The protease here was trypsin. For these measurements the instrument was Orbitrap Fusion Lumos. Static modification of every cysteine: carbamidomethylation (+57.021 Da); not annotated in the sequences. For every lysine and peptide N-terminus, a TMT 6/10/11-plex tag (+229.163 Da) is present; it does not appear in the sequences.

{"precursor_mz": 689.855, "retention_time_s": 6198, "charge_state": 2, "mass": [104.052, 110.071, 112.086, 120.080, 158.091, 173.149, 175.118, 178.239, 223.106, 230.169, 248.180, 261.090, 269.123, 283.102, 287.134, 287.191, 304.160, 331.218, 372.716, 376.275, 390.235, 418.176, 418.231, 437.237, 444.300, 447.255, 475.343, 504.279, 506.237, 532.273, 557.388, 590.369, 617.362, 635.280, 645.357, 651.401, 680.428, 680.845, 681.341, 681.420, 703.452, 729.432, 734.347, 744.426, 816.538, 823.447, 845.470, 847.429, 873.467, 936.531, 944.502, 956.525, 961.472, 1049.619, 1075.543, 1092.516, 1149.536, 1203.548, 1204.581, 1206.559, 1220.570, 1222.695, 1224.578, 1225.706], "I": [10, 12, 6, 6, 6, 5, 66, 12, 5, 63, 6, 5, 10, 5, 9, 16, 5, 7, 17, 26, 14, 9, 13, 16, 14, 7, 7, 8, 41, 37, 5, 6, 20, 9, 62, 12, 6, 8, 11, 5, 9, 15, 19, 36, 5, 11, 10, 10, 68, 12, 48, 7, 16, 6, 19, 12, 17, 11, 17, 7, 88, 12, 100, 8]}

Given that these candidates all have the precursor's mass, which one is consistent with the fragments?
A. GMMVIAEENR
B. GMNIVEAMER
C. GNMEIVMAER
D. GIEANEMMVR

Option B.

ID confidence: 0.99
Ions assigned:
Imm-M 104.052
Imm-R-NH3 112.086
y1-NH3 158.091
y1 175.118
tag ion 230.169
ME internal 261.090
y2-NH3 287.134
b1 287.191
y2 304.160
a2 390.235
y3-NH3 418.176
b2 418.231
a3 504.279
y4 506.237
b3 532.273
a4 617.362
y5 635.280
b4 645.357
precursor-H2O 2+ 680.845
precursor-NH3 2+ 681.341
y6 734.347
b5 744.426
a6 845.470
y7 847.429
b6 873.467
b7 944.502
y8 961.472
b8 1075.543
y9 1092.516
b9 1204.581